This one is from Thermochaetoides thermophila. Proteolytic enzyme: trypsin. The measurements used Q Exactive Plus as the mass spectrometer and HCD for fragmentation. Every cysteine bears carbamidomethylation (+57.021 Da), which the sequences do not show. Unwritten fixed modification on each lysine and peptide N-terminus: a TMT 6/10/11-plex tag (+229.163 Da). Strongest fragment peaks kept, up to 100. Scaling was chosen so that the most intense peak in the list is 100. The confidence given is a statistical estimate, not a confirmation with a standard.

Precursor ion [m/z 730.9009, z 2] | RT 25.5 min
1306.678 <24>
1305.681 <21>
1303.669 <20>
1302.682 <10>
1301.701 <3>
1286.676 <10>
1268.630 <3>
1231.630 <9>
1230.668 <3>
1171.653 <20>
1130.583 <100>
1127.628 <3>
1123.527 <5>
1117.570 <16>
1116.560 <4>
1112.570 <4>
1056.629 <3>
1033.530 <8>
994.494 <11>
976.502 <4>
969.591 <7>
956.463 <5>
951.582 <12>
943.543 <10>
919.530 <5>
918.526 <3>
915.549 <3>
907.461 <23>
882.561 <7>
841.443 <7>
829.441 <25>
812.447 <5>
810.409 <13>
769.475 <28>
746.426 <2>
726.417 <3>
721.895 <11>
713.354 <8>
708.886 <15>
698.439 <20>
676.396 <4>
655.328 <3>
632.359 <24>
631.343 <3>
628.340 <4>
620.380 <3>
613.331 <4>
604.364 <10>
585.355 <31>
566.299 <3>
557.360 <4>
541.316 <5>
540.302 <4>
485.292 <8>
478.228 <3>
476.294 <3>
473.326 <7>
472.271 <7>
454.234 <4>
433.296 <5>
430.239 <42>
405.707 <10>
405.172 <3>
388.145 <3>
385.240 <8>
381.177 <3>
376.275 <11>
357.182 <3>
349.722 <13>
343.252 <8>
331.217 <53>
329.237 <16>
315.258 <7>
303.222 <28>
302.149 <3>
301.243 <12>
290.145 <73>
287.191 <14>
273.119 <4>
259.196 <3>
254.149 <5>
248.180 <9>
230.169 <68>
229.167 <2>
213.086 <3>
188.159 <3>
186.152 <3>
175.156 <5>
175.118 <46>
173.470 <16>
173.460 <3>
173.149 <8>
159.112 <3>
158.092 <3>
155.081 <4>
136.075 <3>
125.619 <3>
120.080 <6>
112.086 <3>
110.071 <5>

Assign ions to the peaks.
y1 175.12
y2 290.15
y3 405.17
y5 631.34
y7 829.44
y8 976.50
y9 1033.53
y10 1130.58
b1 331.22
b3 485.29
b4 632.36
b7 943.54
b8 1056.63
b9 1171.65
b10 1286.68
y1-NH3 158.09
y2-NH3 273.12
y3-NH3 388.15
y5-H2O 613.33
y10-H2O 1112.57
b6-H2O 812.45
a1 303.22
a4 604.36
a7 915.55
prec-H2O²⁺ 721.90
int. PGF 302.15
int. PTLID 540.30
int. PTLIDD 655.33
imm. R-NH3 112.09
imm. F 120.08
cleaved tag 230.17

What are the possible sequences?
#1 TPGFPTLIDDR [very high]
Probable second peptide in the scan: GANIIALSVESPPPADPSAR (3+), giving y4 430.24, b3 472.27, b4 585.36, b5 698.44, y7 713.35, b6 769.48, y8 810.41, b7 882.56, y9 907.46, b8 969.59, y10 994.49